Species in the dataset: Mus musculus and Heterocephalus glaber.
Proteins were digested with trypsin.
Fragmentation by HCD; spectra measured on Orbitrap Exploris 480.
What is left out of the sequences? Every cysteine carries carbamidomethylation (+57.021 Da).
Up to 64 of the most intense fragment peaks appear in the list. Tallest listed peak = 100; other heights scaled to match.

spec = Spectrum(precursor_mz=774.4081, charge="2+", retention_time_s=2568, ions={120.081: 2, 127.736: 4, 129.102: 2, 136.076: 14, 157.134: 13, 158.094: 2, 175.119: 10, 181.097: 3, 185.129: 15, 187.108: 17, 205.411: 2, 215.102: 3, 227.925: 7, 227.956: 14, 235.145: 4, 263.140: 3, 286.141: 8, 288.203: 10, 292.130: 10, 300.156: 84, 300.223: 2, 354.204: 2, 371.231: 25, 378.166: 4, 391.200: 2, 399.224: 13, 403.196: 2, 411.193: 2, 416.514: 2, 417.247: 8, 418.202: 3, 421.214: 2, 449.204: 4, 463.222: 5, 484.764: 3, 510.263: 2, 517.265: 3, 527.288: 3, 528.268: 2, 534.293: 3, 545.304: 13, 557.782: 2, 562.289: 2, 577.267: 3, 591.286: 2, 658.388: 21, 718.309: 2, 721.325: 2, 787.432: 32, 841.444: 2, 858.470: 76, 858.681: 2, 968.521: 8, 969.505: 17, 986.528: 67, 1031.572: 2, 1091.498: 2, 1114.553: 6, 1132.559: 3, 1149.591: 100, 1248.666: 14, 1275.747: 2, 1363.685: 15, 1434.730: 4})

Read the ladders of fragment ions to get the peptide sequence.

Precursor m/z 774.4081 at 2+ works out to 1546.802 Da neutral mass.

y ions in order from the C-terminus, measured from water plus a proton (19.018):
y1 175.119: +156.101 = R
y2 288.203: +113.084 = L/I
y3 417.247: +129.044 = E
y4 545.304: +128.057 = Q
y5 658.388: +113.084 = L/I
y6 787.432: +129.044 = E
y7 858.470: +71.038 = A
y8 986.528: +128.058 = Q
y9 1149.591: +163.063 = Y
y10 1248.666: +99.075 = V
y11 1363.685: +115.019 = D
y12 1434.730: +71.045 = A
Final y -> MH+: 113.08 = L/I

From a start of one proton (1.007), the b ions read from the N-terminal end:
b2 185.129: +184.122 = a gap that may be A + L/I (this step gives no order)
b3 300.156: +115.027 = D
b4 399.224: +99.068 = V
b5 562.289: +163.065 = Y

The peptide matched here is LADVYQAELQELR; its mass is calculated as 1546.799 Da. The masses do not tell L from I, so that choice is not read from the ladders.

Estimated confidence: very high, 99%
Peak assignments: Y immonium 136.076 | a2 157.134 | y1-NH3 158.094 | y1 175.119 | b2 185.129 | int. DV-CO 187.108 | int. DV 215.102 | int. VY-CO 235.145 | int. VY 263.140 | int. ADV 286.141 | y2 288.203 | int. YQ 292.130 | b3 300.156 | a4 371.231 | int. DVY 378.166 | int. VYQ 391.200 | b4 399.224 | y3 417.247 | int. ADVY 449.204 | y8-H2O 2+ 484.764 | y4-H2O 527.288 | a5 534.293 | y4 545.304 | b5 562.289 | y5 658.388 | y6 787.432 | y7-NH3 841.444 | y7 858.470 | y8-H2O 968.521 | y8-NH3 969.505 | y8 986.528 | b10-NH3 1114.553 | y9-NH3 1132.559 | y9 1149.591 | y10 1248.666 | y11 1363.685 | y12 1434.730